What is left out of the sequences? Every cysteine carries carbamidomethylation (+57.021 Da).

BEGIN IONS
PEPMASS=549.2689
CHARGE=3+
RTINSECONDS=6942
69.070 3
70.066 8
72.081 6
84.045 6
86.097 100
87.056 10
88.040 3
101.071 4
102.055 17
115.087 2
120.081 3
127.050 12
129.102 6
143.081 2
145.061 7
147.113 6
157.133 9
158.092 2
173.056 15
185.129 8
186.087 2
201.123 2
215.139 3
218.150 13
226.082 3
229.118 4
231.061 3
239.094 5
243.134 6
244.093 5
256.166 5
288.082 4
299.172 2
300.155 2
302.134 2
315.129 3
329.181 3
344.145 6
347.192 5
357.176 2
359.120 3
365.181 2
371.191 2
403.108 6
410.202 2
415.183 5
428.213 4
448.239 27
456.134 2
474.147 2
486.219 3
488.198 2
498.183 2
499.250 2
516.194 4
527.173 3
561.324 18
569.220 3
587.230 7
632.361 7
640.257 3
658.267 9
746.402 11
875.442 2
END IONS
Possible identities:
#1 GDDDLAAIENAITEAK (99%)
Molecular formula: C68H112N18O29
Error: +0.4 ppm
Matched intensity: 87%
Organism: Cryptococcus neoformans
Neutral mass: 1644.785 Da
Residues whose order the peaks leave open: G1-D2
Peak identities:
E-H2O immonium	84.045
L/I immonium	86.097
N immonium	87.056
D immonium	88.040
E immonium	102.055
internal AA-CO	115.087
y_1-H2O	129.102
internal AA	143.081
a_2	145.061
y_1	147.113
internal LA-CO	157.133
internal NA-CO	158.092
b_2	173.056
internal LA	185.129
internal NA	186.087
y_2-NH3	201.123
internal IT	215.139
y_2	218.150
internal EN-H2O	226.082
internal DL	229.118
internal DD	231.061
internal IE	243.134
internal EN	244.093
internal LAA	256.166
b_3	288.082
internal NAI	299.172
internal DLA	300.155
internal TEA	302.134
internal ENA	315.129
y_3-H2O	329.181
internal DDL	344.145
y_3	347.192
internal IEN	357.176
internal DLAA	371.191
b_4	403.108
internal DDLA	415.183
internal AIEN	428.213
y_4	448.239
a_5	488.198
b_5-H2O	498.183
b_5	516.194
y_5	561.324
b_6-H2O	569.220
b_6	587.230
y_6	632.361
b_7-H2O	640.257
b_7	658.267
y_7	746.402
y_8	875.442

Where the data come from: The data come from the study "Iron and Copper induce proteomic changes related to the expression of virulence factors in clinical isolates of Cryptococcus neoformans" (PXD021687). The specimen is from Cryptococcus neoformans VNI. Conditions of this sample: strain: clinical isolate 2807 (VNI); material: cytoplasmic protein extract of yeast cells; medium: minimal medium. The digest was prepared with trypsin. The peptides were measured on Q Exactive HF.